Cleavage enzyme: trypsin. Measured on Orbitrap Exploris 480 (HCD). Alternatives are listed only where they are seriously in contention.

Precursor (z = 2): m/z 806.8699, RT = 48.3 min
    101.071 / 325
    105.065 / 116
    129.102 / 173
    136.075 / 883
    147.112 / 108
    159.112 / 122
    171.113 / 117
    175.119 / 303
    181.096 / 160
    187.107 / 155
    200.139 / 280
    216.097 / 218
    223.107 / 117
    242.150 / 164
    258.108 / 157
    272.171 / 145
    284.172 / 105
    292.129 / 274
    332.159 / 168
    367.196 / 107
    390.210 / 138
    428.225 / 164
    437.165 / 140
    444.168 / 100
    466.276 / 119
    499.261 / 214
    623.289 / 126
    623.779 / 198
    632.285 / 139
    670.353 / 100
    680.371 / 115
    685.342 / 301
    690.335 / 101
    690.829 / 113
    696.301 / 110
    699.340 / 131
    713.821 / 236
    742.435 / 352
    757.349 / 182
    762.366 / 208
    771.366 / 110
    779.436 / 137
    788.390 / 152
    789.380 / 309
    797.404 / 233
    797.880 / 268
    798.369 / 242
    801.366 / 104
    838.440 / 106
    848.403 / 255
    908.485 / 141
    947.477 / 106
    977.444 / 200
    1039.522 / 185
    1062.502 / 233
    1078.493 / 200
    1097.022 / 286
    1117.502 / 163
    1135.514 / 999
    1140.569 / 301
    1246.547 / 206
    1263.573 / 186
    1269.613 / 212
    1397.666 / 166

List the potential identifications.
VSYQGTEYWAGSHK (confidence 99%)

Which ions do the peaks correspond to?
y1 +K = 147.112 | y2 +H = 284.172 | y4 +GS = 428.225 | y5 +A = 499.261 | y6 +W = 685.342 | y7 +Y = 848.403 | y8 +E = 977.444 | y9 +T = 1078.493 | y10 +G = 1135.514 | y11 +Q = 1263.573 | y11²⁺ = 632.285 | y12²⁺ +Y = 713.821 | b2 +VS = 187.107 | y1-H2O = 129.102 | y10-H2O = 1117.502 | y11-NH3 = 1246.547 | y11-H2O²⁺ = 623.289 | y11-NH3²⁺ = 623.779 | b3-H2O = 332.159 | a2 = 159.112 | AGS internal = 216.097 | YQ internal = 292.129 | Q immonium = 101.071 | Y immonium = 136.075

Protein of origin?
Putative copper-transporting ATPase PacS (pacS, A0A6N2SHH7, Bacteroides intestinalis), residues 498 to 511 (shared; other genes: 5).

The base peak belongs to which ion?
Identity of m/z 1135.514: y10 - the last 10 residues (GTEYWAGSHK), charge 1+.

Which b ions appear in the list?
b2.